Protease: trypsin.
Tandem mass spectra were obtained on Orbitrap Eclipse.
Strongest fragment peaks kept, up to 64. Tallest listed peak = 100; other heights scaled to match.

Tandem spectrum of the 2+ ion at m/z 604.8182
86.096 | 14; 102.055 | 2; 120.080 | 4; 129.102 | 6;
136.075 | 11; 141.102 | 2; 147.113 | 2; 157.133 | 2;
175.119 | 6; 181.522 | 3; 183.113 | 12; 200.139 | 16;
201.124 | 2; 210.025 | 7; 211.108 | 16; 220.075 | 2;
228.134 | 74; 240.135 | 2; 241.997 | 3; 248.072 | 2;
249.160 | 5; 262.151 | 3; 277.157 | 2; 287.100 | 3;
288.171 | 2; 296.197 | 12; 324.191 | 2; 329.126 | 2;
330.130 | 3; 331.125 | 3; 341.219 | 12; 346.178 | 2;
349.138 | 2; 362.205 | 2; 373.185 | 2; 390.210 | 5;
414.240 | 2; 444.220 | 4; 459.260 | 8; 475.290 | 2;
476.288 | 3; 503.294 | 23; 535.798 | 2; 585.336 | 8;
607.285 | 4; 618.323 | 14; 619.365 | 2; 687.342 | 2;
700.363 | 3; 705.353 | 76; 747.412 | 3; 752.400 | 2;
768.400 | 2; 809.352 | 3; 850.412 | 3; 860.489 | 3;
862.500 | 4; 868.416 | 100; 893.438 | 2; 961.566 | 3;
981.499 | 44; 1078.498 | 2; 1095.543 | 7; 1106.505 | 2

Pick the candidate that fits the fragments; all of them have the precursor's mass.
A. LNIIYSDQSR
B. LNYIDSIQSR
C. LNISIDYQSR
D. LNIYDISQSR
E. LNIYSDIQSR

(E)

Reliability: high, 99%
Explained peaks: 86.096: immonium L/I, 136.075: immonium Y, 175.119: y1, 200.139: a2, 211.108: b2-NH3, 228.134: b2, 249.160: internal IY-CO, 262.151: y2, 277.157: internal IY, 324.191: b3-NH3, 341.219: b3, 373.185: y3-NH3, 390.210: y3, 503.294: y4, 618.323: y5, 687.342: y6-H2O, 705.353: y6, 850.412: y7-H2O, 868.416: y7, 981.499: y8, 1095.543: y9